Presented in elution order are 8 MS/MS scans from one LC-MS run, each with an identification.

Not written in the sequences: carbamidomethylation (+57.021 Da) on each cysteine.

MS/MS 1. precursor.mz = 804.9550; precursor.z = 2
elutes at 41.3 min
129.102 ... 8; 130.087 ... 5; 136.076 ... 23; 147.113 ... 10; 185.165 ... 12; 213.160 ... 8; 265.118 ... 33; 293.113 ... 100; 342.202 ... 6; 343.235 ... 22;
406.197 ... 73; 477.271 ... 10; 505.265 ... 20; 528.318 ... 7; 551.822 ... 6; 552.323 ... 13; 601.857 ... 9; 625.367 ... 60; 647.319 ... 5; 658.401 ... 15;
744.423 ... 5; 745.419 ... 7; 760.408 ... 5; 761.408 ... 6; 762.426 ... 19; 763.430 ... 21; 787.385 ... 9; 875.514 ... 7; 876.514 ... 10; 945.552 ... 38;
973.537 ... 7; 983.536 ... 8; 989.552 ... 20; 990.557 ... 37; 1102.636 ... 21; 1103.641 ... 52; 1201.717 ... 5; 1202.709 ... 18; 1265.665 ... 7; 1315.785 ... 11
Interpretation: YELVINIHPGQPVK selected as M+2
Certainty: almost certain
Peak annotations:
147.11	y1 +K
343.24	y3 +PV
528.32	y5 +GQ
625.37	y6 +P
762.43	y7 +H
875.51	y8 +I
989.55	y9 +N
1102.64	y10 +I
551.82	y10(2+)
293.11	b2 +YE
406.20	b3 +L
505.27	b4 +V
129.10	y1-H2O
130.09	y1-NH3
265.12	a2
477.27	a4
185.17	int. LV-CO
213.16	int. LV
342.20	int. ELV
136.08	immonium Y
552.32	y10(2+) M+1
763.43	y7 M+1
876.51	y8 M+1
990.56	y9 M+1
1103.64	y10 M+1

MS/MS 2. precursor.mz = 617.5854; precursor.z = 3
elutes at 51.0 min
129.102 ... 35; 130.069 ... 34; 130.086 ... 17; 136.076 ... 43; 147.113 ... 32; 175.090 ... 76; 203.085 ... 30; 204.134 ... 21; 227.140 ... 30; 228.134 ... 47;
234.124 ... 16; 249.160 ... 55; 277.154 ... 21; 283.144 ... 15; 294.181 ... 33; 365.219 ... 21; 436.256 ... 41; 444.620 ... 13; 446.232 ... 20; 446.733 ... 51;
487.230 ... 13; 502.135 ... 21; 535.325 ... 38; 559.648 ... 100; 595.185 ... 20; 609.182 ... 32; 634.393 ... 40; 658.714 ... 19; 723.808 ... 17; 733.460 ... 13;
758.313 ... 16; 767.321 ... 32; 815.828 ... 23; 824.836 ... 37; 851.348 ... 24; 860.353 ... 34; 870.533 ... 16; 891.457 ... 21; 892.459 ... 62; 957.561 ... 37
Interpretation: MADSGGTDDDDVVVAAFK with a calcium ion in place of two protons (+37.947 Da); the site is not settled
Certainty: highly likely
Peak annotations:
147.11	y1 +K
294.18	y2 +F
365.22	y3 +A
436.26	y4 +A
535.33	y5 +V
634.39	y6 +V
733.46	y7 +V
723.81	y14(2+)
767.32	y15(2+) +S
824.84	y16(2+) +D
860.35	y17(2+) +A
203.09	b2 +MA
129.10	y1-H2O
130.09	y1-NH3
277.15	y2-NH3
758.31	y15-H2O(2+)
815.83	y16-H2O(2+)
851.35	y17-H2O(2+)
175.09	a2

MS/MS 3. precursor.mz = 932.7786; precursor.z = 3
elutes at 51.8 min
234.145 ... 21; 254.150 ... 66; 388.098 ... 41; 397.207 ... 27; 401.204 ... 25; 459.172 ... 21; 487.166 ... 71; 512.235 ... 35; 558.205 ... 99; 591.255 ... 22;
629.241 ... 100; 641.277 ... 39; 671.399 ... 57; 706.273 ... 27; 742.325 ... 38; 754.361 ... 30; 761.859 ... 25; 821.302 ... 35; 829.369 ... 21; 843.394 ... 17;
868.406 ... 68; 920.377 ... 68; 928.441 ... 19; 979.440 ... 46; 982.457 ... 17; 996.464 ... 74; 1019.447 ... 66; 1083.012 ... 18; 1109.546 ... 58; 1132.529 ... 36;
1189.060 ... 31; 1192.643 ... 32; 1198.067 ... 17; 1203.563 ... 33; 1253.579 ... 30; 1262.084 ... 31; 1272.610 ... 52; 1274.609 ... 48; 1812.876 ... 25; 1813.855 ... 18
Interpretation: ASIEQTSQHPDSLQYIQNLEDYSK selected as M+2
Certainty: almost certain
Peak annotations:
234.15	y2 +SK
397.21	y3 +Y
512.24	y4 +D
641.28	y5 +E
754.36	y6 +L
868.41	y7 +N
996.46	y8 +Q
1109.55	y9 +I
1272.61	y10 +Y
1812.88	y15
1083.01	y18(2+) +SQH
1262.08	y21(2+) +EQT
401.20	b4
982.46	b9
761.86	b14(2+)
843.39	b15(2+) +Y
979.44	y8-NH3
1189.06	y20-NH3(2+)
1253.58	y21-NH3(2+)
254.15	b3-H2O

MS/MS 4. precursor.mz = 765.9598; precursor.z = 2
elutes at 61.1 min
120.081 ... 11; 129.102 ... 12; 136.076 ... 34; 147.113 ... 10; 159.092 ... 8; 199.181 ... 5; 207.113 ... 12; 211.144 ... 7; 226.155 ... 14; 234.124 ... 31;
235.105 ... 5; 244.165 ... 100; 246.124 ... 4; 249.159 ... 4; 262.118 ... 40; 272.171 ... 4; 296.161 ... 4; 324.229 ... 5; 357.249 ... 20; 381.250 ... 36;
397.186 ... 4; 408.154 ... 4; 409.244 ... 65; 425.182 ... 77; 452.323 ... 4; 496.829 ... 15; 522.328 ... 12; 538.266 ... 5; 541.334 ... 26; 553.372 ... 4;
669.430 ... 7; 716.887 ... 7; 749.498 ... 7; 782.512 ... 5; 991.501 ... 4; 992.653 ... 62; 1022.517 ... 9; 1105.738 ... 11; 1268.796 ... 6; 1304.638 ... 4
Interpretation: NFYLPLLKPLSPK selected as M+1
Certainty: almost certain
Peak annotations:
147.11	y1 +K
244.17	y2 +P
541.33	y5 +PLS
669.43	y6 +K
782.51	y7 +L
992.65	y9 +PL
496.83	y9(2+)
1105.74	y10 +L
553.37	y10(2+)
1268.80	y11 +Y
262.12	b2 +NF
425.18	b3 +Y
538.27	b4 +L
129.10	y1-H2O
226.16	y2-H2O
408.15	b3-NH3
234.12	a2
397.19	a3
211.14	int. LP
324.23	int. LPL
452.32	int. PLLK
120.08	immonium F
136.08	immonium Y

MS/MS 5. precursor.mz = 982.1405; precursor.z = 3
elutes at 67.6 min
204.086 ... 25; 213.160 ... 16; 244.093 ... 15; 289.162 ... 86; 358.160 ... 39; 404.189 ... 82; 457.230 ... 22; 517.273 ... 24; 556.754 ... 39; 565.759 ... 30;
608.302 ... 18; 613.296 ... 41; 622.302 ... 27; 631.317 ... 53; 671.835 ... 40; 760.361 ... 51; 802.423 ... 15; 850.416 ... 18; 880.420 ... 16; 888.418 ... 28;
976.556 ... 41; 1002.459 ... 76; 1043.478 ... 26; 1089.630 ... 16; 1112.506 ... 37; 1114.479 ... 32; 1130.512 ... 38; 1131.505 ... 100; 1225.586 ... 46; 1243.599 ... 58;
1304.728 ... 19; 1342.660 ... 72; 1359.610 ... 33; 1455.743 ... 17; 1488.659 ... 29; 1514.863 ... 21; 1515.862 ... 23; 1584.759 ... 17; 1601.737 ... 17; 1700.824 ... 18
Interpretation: LGITNHDEYSIVLEDIENQENIDNR selected as M+1
Certainty: almost certain
Peak annotations:
289.16	y2 +NR
404.19	y3 +D
517.27	y4 +I
631.32	y5 +N
760.36	y6 +E
888.42	y7 +Q
1002.46	y8 +N
1131.51	y9 +E
1359.61	y11 +DI
1488.66	y12 +E
1601.74	y13 +L
1700.82	y14 +V
880.42	b8
1043.48	b9 +Y
1130.51	b10 +S
565.76	b10(2+)
1243.60	b11 +I
622.30	b11(2+)
1342.66	b12 +V
671.84	b12(2+)
1455.74	b13 +L
850.42	b15(2+) +ED
1114.48	y9-NH3
1112.51	b10-H2O
556.75	b10-H2O(2+)
1225.59	b11-H2O
213.16	int. IV
244.09	int. EN
358.16	int. LED
457.23	int. VLED

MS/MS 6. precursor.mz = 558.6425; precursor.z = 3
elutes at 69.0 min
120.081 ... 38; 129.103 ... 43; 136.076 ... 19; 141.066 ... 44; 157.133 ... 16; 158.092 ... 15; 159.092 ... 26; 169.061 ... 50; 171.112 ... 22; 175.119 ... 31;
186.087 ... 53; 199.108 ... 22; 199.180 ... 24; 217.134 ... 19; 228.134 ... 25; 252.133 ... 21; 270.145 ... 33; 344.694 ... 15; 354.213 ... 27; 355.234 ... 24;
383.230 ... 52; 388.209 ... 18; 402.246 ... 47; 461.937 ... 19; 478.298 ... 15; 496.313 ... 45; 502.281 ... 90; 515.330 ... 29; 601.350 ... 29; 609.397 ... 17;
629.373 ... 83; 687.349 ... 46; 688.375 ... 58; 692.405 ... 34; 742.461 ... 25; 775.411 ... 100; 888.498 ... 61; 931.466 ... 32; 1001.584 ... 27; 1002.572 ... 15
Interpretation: KESVWGPFLNLLNR selected as M+1
Certainty: highly likely
Peak annotations:
175.12	y1 +R
402.25	y3 +LN
515.33	y4 +L
629.37	y5 +N
742.46	y6 +L
687.35	b6
931.47	b8 +PF
158.09	y1-NH3
120.08	immonium F
159.09	immonium W

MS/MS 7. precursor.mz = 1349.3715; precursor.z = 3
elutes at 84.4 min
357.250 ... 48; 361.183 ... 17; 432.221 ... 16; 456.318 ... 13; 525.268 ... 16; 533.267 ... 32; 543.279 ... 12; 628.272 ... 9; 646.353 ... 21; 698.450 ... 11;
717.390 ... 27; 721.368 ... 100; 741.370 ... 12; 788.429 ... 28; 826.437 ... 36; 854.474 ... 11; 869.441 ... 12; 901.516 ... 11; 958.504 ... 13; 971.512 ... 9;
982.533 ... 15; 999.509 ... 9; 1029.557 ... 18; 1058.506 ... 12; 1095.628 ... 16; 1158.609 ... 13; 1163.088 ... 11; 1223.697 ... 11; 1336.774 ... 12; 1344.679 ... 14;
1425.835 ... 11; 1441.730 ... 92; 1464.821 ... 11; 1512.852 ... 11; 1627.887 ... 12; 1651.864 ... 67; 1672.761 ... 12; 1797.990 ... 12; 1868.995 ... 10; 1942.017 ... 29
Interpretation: ILKPCEIQIQLQQILDDESEPLPGEEQLAALTAGER selected as M+1
Certainty: almost certain
Peak annotations:
361.18	y3 +GER
432.22	y4 +A
533.27	y5 +T
646.35	y6 +L
717.39	y7 +A
788.43	y8 +A
901.52	y9 +L
1029.56	y10 +Q
1158.61	y11 +E
1344.68	y13 +GE
1441.73	y14 +P
721.37	y14(2+)
1651.86	y16 +PL
826.44	y16(2+)
854.47	b7
982.53	b8 +Q
1095.63	b9 +I
1223.70	b10 +Q
1336.77	b11 +L
1464.82	b12 +Q
628.27	int. PCEIQ

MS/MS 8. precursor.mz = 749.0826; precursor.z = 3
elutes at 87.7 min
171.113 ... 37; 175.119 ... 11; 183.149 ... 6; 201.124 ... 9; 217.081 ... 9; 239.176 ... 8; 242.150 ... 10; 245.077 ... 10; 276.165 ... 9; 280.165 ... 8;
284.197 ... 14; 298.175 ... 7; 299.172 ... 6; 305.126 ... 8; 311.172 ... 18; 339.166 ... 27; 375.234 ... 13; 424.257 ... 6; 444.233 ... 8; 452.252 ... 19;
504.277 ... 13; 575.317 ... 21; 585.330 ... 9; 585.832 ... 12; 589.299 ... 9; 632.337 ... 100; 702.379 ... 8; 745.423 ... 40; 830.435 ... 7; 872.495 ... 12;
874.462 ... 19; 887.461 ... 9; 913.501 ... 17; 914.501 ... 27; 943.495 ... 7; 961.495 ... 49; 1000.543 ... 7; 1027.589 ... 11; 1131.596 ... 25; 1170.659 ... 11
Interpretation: VALPSLYGALQGLSELGAEVTR selected as M+1
Certainty: almost certain
Peak annotations:
175.12	y1 +R
276.17	y2 +T
375.23	y3 +V
504.28	y4 +E
575.32	y5 +A
632.34	y6 +G
745.42	y7 +L
874.46	y8 +E
961.50	y9 +S
1131.60	y11 +GL
171.11	b2 +VA
284.20	b3 +L
872.50	b9
1170.66	b12 +LQG
943.50	y9-H2O
201.12	int. SL
217.08	int. SE
242.15	int. LQ
280.17	int. LPS-H2O
298.18	int. LPS
299.17	int. LQG
589.30	int. PSLYGA

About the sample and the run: The specimen is from Psylliodes chrysocephalus. Experimental condition: material: whole body, adult females (pool of 4). Enzyme used for proteolysis: trypsin. Mass spectrometer Q Exactive, fragmentation HCD.